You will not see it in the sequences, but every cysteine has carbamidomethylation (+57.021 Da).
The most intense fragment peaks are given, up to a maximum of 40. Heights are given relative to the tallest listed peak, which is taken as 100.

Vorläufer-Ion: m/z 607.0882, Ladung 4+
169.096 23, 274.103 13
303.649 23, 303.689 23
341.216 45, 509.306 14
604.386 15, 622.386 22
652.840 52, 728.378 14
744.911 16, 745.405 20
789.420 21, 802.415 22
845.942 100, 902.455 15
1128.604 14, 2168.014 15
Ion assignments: 652.840 y_11++, 744.911 y_13++ +AL, 802.415 y_14++ +D, 845.942 y_15++ +S, 341.216 b_3+ +QLV, 509.306 b_5+ +PA, 622.386 b_6+ +I, 604.386 b_6-H2O+, 169.096 int. PA, 274.103 int. SDA
ID: QLVPAILSDALSENKTLNDKQK, 0.90
Modified residues: none; Chemical formula: C105H181N29O36; Theoretical neutral mass: 2424.3224 Da; Precursor mass error: +0.5 ppm; Bonds covered: 7 of 21; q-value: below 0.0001; Observed mass: 2424.324 Da; Order not fixed by the main ion series: Q1-V3, P4-A5, A10-L11, S12-K22

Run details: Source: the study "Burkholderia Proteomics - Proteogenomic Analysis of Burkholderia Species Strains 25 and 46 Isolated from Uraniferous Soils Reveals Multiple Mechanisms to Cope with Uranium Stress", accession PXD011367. Sample origin: Burkholderia sp. H5.7(2011). The protease here was trypsin. MS instrument: Q Exactive.